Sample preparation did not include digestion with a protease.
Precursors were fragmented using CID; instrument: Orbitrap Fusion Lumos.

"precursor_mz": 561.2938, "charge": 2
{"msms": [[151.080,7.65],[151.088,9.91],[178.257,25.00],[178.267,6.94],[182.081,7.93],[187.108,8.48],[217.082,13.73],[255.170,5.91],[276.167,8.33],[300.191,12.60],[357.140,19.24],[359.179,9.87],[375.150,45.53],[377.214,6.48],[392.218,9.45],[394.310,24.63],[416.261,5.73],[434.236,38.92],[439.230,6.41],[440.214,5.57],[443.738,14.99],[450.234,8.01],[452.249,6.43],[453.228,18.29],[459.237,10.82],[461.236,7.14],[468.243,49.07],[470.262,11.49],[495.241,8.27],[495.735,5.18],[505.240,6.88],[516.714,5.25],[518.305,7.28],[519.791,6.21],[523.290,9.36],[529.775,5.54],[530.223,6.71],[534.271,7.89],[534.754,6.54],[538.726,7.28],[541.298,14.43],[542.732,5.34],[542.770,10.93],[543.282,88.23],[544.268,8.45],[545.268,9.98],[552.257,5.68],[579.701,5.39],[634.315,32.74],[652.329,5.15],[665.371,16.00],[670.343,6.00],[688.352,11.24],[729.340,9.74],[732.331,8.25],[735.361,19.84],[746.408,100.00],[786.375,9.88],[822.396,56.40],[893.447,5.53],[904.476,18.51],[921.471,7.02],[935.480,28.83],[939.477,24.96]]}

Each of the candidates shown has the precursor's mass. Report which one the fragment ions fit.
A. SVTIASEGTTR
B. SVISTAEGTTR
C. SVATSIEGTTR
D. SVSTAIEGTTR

SVISTAEGTTR, labeled B. Matched ions (b and y): 7 for A, 11 for B, 7 for C and 7 for D.

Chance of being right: 99%
Explained peaks:
b2	187.11
y2	276.17
b3	300.19
y7-H2O++	359.18
y3	377.21
y4	434.24
y9-H2O++	459.24
y9++	468.24
b5-H2O	470.26
b6-H2O	541.30
y5-H2O	545.27
y6	634.32
b7-H2O	670.34
b7	688.35
y7	735.36
y8	822.40
y9	935.48
Probable co-eluting peptide: SEGTPEKPLY, 2+, precursor 560.78. Ions: y1 182.08, b2 217.08, b4 375.15, y3 392.22, b7 729.34, y6 746.41, y8 904.48, b9 939.48